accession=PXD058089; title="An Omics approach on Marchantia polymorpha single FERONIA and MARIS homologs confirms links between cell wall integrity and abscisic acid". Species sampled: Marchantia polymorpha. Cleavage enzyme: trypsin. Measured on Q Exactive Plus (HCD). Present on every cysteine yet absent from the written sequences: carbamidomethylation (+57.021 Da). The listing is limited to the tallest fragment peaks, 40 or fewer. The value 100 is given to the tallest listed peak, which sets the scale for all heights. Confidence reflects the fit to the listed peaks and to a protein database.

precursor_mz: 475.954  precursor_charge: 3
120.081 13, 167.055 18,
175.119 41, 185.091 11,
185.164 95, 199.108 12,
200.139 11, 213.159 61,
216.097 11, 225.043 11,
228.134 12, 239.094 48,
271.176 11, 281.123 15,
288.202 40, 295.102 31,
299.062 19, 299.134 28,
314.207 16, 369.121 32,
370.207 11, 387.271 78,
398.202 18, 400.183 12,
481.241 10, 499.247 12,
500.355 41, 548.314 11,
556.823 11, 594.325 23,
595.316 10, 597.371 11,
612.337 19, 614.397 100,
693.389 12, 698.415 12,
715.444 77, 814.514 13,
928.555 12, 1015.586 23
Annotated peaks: 175.119 = y_1 +R, 288.202 = y_2 +I, 387.271 = y_3 +V, 500.355 = y_4 +I, 614.397 = y_5 +N, 715.444 = y_6 +T, 814.514 = y_7 +V, 928.555 = y_8 +N, 1015.586 = y_9 +S, 556.823 = y_10^2+ +P, 213.159 = b_2 +VL, 314.207 = b_3 +T, 612.337 = b_6 +PSN, 271.176 = y_2-NH3, 597.371 = y_5-NH3, 698.415 = y_6-NH3, 548.314 = y_10-NH3^2+, 594.325 = b_6-H2O, 693.389 = b_7-H2O, 185.164 = a_2, 185.091 = int. PS, 199.108 = int. TP, 200.139 = int. NI-CO, 216.097 = int. TN, 228.134 = int. NI, 281.123 = int. PSN-H2O, 299.134 = int. PSN, 398.202 = int. PSNV, 400.183 = int. TPSN, 499.247 = int. PSNVT
Hits:
  VLTPSNVTNIVIR - almost certain, 99%
Explained intensity: 81%
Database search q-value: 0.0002
Precursor neutral mass: 1424.840 Da
Order taken from the database: V1-L2